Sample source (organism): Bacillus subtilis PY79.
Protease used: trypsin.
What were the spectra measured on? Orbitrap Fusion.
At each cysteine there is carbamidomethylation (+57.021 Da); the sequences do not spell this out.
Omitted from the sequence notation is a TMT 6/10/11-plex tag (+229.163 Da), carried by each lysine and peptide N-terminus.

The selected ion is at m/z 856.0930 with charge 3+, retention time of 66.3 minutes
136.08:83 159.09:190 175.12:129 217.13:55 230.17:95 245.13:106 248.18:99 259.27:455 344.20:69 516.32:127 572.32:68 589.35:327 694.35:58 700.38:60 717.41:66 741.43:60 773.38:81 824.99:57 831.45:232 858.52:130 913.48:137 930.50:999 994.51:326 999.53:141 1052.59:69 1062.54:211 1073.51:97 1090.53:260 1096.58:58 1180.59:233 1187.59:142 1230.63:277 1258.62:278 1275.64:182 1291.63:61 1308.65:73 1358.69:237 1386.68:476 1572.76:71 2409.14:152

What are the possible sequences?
{"FRPQGDCPAQWYNQPFVAR": "confident, 99%"}

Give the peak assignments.
immonium Y 136.08, immonium W 159.09, y(1) 175.12, internal PF-CO 217.13, whole tag 230.17, internal PF 245.13, internal PFV 344.20, b(2)-NH3 516.32, y(5)-NH3 572.32, y(5) 589.35, y(6)-NH3 700.38, y(6) 717.41, b(4)-NH3 741.43, y(7) 831.45, b(6)-NH3 913.48, b(6) 930.50, y(8) 994.51, a(7) 1062.54, b(7)-NH3 1073.51, b(7) 1090.53, y(9) 1180.59, b(8) 1187.59, a(9) 1230.63, b(9) 1258.62, y(10)-NH3 1291.63, y(10) 1308.65, a(10) 1358.69, b(10) 1386.68, b(11) 1572.76